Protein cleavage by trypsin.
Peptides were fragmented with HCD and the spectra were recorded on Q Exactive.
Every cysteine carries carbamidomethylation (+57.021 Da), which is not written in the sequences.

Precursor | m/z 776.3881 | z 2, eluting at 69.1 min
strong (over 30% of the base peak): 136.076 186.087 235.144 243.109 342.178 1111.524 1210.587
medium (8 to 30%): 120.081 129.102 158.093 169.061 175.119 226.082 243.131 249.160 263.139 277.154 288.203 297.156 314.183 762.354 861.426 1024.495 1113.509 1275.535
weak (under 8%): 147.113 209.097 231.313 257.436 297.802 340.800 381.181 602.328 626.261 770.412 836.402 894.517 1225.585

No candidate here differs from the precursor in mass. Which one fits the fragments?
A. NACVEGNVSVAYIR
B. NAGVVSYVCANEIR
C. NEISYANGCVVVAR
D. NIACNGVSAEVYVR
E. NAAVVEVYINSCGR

Option B, NAGVVSYVCANEIR. b and y ions with a match: 3 for A, 11 for B, 1 for C, 1 for D and 2 for E.

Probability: 90%
Marked peaks: 136.076 = Y immonium, 158.093 = a2+, 169.061 = b2-NH3+, 175.119 = y1+, 186.087 = b2+, 226.082 = b3-NH3+, 235.144 = internal-YV-CO, 243.109 = b3+, 263.139 = internal-YV, 288.203 = y2+, 314.183 = a4+, 342.178 = b4+, 602.328 = y5+, 762.354 = y6+, 861.426 = y7+, 1024.495 = y8+, 1111.524 = y9+, 1210.587 = y10+